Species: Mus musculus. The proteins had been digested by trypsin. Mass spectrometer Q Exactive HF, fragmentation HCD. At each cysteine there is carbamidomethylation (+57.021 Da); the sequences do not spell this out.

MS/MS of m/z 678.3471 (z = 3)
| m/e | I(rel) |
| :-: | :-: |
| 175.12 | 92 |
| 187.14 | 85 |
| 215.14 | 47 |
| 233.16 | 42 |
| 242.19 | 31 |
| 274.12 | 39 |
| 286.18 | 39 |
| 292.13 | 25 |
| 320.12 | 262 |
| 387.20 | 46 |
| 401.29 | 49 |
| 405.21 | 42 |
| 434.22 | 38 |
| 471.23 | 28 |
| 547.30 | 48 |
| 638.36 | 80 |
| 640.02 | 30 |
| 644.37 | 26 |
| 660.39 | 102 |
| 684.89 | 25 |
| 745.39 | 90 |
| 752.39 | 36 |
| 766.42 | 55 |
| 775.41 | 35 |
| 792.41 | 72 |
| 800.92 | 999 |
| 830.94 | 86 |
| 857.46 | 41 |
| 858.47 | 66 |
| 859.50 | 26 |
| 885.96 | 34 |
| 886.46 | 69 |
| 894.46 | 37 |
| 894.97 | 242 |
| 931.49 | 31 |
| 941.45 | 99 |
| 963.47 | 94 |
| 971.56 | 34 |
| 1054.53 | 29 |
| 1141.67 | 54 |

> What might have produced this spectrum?
GDFIPGLRVDGMDILCVR (very high)

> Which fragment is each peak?
y1 at 175.12 | a3 at 292.13 | b3 at 320.12 | ILC internal at 387.20 | y3 at 434.22 | y4 at 547.30 | PGLRVD internal at 638.36 | y5 at 660.39 | y13(2+) at 752.39 | y6 at 775.41 | y14-NH3(2+) at 792.41 | y14(2+) at 800.92 | y15(2+) at 857.46 | y8 at 963.47

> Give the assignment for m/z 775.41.
The ion y6 accounts for m/z 775.41: the last 6 residues (DILCVR), charge 1+.

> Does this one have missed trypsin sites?
Missed after R8; count 1.